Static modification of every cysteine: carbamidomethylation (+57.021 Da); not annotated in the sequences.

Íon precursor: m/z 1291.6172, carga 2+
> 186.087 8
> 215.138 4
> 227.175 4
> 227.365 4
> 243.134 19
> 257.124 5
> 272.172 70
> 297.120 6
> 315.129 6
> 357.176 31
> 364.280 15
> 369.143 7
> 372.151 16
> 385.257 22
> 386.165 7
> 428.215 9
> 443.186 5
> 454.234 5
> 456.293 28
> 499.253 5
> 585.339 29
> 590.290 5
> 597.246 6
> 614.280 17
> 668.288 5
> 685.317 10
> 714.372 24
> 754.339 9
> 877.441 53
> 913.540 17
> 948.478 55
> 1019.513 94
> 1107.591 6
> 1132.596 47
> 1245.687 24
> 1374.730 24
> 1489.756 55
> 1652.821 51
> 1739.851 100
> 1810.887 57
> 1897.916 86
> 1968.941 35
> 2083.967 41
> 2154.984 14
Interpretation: LENAADASASYDELLAAYEEALPR (99%)
Modifications: none | Precursor mass error: +0.6 ppm | Intensity explained: 93% | Bond coverage: 21 of 23 | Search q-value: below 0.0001 | Taxon: Myxococcus xanthus | Order not fixed by the main ion series: L1-E2, P23-R24
What each peak is: 186.087: internal-NA, 215.138: a2, 227.175: internal-LL, 243.134: b2, 257.124: internal-NAA, 272.172: y2, 297.120: internal-ENA-H2O, 315.129: internal-ENA, 357.176: b3, 372.151: internal-NAAD, 385.257: y3, 386.165: internal-ENAA, 428.215: b4, 456.293: y4, 499.253: b5, 585.339: y5, 597.246: b6-NH3, 614.280: b6, 668.288: b7-NH3, 685.317: b7, 714.372: y6, 754.339: b8-H2O, 877.441: y7, 948.478: y8, 1019.513: y9, 1132.596: y10, 1245.687: y11, 1374.730: y12, 1489.756: y13, 1652.821: y14, 1739.851: y15, 1810.887: y16, 1897.916: y17, 1968.941: y18, 2083.967: y19

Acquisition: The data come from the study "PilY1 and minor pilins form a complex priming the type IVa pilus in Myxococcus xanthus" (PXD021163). Sample: Myxococcus xanthus DK 1622. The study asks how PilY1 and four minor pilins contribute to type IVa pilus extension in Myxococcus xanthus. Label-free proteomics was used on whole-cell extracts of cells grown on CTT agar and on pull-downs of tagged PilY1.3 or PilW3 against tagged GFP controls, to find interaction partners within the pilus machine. enzyme=trypsin. Recorded on Q Exactive.